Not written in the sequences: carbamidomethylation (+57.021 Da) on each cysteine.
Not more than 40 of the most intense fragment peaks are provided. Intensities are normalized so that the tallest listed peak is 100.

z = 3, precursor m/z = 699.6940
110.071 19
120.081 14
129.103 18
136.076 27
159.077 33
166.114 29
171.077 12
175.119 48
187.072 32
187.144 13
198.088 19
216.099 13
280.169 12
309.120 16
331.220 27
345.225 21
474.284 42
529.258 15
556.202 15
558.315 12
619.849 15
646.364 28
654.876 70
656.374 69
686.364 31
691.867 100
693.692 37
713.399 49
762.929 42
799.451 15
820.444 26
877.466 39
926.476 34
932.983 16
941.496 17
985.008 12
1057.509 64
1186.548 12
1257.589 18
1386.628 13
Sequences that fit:
1) QSQNDVNPVSLQLDLDRR | high
Mods: none; Chemical formula: C86H145N29O32; Theoretical neutral mass: 2096.0610 Da; Precursor error: -0.4 ppm; Matched intensity: 42%; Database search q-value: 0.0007; Protein match: Laminin subunit beta-3 (LAMB3, Q13751); Position in protein: 96-113; Stretches of unproven order: P8-V9, S10-D14, L15-D16
Fragment assignments: y2++ 166.11, y1 175.12, b2-H2O 198.09, b2 216.10, y4++ 280.17, y2 331.22, b5-NH3 556.20, y9++ 558.32, y11++ 656.37, precursor-H2O+++ 693.69, y12++ 713.40, y13++ 762.93, y14++ 820.44, y15++ 877.47, y16-NH3++ 932.98, y16++ 941.50, y17++ 985.01

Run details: The sample was sourced from Homo sapiens. Recorded for this sample: material: integrin adhesion complexes from keratinocytes; time: 72 h culture; extract: DTBP-crosslinked integrin adhesion complex isolation, in-gel trypsin digestion. The peptides come from proteins digested with trypsin. Acquisition instrument: Q Exactive HF.